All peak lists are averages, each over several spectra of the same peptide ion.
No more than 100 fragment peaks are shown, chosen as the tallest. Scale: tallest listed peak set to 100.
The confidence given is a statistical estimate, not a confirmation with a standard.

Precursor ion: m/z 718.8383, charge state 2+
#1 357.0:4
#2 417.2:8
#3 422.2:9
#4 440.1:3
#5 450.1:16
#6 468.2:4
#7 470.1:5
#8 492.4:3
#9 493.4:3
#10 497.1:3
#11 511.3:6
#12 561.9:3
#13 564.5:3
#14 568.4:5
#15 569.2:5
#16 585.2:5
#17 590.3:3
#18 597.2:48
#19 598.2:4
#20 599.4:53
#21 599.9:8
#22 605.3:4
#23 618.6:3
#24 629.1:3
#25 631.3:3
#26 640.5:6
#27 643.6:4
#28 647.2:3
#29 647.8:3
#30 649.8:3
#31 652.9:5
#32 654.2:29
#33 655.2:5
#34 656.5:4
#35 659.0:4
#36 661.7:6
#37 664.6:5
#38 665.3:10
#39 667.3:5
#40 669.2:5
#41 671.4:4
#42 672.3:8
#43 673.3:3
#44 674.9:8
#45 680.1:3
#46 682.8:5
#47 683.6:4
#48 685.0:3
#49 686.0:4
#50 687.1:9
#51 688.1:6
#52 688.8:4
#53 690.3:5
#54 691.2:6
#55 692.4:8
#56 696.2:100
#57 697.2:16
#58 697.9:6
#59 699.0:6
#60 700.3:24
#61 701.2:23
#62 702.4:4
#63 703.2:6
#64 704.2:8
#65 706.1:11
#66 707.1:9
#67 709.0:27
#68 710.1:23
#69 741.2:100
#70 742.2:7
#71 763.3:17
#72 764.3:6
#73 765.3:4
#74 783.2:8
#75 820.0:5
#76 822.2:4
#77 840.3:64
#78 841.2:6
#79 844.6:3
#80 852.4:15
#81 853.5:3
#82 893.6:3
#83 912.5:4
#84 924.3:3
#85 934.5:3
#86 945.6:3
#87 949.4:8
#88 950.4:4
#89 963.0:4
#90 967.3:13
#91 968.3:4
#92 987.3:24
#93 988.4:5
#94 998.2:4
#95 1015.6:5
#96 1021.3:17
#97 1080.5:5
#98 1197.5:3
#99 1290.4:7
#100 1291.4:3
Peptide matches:
#1 Q[-17.0265]QPLFVSGGDDYK, 90%
Formula: C65H93N15O22
Theoretical neutral mass: 1435.6620 Da
Cleavages seen: 6 of 12
Residues whose order the peaks leave open: Q1-Q2, P3-L4, G8-Y12
Assignments:
654.2 y6
741.2 y7
840.3 y8
987.3 y9
1197.5 y11
599.4 y11++
450.1 b4
696.2 b6
1290.4 b12
422.2 a4
597.2 y5 or b5
655.2 y6 13C
697.2 b6 13C
742.2 y7 13C
841.2 y8 13C
988.4 y9 13C
1291.4 b12 13C

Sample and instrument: Sample species: Rattus norvegicus. The spectra were recorded with CID fragmentation. Fragment tolerance: 0.5 m/z.